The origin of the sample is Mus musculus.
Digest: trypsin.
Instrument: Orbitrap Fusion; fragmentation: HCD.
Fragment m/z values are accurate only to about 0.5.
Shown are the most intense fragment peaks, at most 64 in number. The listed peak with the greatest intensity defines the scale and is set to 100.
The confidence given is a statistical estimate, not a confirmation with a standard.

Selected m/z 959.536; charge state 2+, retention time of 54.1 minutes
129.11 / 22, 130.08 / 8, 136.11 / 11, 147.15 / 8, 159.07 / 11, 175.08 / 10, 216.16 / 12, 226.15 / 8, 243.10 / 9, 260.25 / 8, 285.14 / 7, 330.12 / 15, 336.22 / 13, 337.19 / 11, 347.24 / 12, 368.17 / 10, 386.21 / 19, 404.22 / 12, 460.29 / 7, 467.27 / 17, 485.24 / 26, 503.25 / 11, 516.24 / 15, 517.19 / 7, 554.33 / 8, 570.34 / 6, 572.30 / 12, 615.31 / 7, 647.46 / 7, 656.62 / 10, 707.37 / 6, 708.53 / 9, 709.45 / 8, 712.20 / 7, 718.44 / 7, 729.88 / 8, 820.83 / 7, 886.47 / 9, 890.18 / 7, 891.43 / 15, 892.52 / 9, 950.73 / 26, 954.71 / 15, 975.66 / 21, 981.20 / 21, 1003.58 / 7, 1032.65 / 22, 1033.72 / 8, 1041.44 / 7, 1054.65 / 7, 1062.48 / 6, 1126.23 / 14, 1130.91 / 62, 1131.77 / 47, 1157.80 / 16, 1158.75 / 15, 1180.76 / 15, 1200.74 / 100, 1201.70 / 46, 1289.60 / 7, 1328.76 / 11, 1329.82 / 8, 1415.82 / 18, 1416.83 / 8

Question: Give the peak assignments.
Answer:
y1+	147.15
y2+	260.25
y3+	347.24
y4+	460.29
y6+	708.53
y9+	1032.65
y11+	1200.74
y12+	1328.76
y13+	1415.82
b5+	404.22
b6+	503.25
b8+	718.44
b10+	886.47
b15++	729.88
y1-H2O+	129.11
b4-H2O+	285.14
b5-H2O+	386.21
b6-H2O+	485.24
b7-H2O+	572.30
precursor-H2O++	950.73
y9+ iso1	1033.72
y11+ iso1	1201.70
y12+ iso1	1329.82
y13+ iso1	1416.83

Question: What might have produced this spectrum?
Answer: SGSATVSKPAPLNTFLSIK (99%)

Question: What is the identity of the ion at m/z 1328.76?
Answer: m/z 1328.76 is identified as y12+, representing the last 12 residues (KPAPLNTFLSIK), charge 1+.

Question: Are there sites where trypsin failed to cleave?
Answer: It has none.